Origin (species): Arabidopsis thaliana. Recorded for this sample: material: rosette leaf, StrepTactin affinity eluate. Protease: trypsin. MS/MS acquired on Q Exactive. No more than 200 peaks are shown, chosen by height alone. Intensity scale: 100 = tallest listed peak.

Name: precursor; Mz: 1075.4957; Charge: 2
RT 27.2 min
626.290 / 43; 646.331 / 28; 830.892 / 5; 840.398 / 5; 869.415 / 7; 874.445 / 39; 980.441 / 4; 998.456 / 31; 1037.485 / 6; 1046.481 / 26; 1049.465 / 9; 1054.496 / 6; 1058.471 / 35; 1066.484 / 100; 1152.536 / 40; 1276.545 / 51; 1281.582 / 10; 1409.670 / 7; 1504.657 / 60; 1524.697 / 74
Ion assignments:
y5	626.290
y7	869.415
y8	998.456
y10	1276.545
y12	1504.657
b5	646.331
b7	874.445
b9	1152.536
b10	1281.582
b11	1409.670
b12	1524.697
y8-H2O	980.441
parent-H2O 2+	1066.484
Likeliest peptide: [Carbamidomethyl]-RIGFDLDYDEKDSSYNR
Confidence in the match: less likely
Alternatives: RIGFD[Carbamidomethyl]LDYDEKDSSYNR (less likely)
Same sequence; the site is what is uncertain.